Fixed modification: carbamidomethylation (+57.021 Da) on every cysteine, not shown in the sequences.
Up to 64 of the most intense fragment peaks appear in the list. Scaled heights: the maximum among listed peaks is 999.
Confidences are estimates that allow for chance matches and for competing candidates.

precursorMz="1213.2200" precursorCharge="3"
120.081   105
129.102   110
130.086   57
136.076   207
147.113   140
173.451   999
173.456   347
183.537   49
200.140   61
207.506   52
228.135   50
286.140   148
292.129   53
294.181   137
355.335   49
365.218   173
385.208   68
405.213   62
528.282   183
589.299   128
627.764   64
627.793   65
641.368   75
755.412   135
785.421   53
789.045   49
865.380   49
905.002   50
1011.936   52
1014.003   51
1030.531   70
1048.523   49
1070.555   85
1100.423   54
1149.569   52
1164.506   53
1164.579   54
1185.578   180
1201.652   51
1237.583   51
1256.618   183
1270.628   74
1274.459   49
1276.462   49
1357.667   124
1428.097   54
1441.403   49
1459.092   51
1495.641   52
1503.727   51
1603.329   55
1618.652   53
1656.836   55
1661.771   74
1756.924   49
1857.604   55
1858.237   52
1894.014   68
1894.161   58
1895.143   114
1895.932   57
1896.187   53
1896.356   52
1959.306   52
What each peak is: 147.11 [y1]; 294.18 [y2]; 365.22 [y3]; 528.28 [y4]; 641.37 [y5]; 755.41 [y6]; 1070.56 [y9]; 1185.58 [y10]; 1256.62 [y11]; 1357.67 [y12]; 286.14 [b3]; 385.21 [b4]; 589.30 [b6]; 130.09 [y1-17]; 785.42 [b8-18]; 129.10 [a2]; 405.21 [internal VGFT]; 120.08 [immonium F]; 136.08 [immonium Y]
Proposed sequence: VGEVGFTLGAQDYYNSFEDSTTADDSINLYAFK
Probability correct: 0.90
Modified residues: none
Elemental formula: C163H233N37O58
Mass error: -1.1 ppm
Species: Sulfurospirillum multivorans

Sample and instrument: Species in the dataset: Sulfurospirillum multivorans and Sulfurospirillum cavolei NBRC 109482. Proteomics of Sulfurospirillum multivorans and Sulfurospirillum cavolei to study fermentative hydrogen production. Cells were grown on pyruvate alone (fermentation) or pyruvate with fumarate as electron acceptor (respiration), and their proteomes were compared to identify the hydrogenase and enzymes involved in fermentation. The proteins were cleaved with trypsin. The peptide ions were fragmented by HCD; the mass spectrometer was Orbitrap Fusion.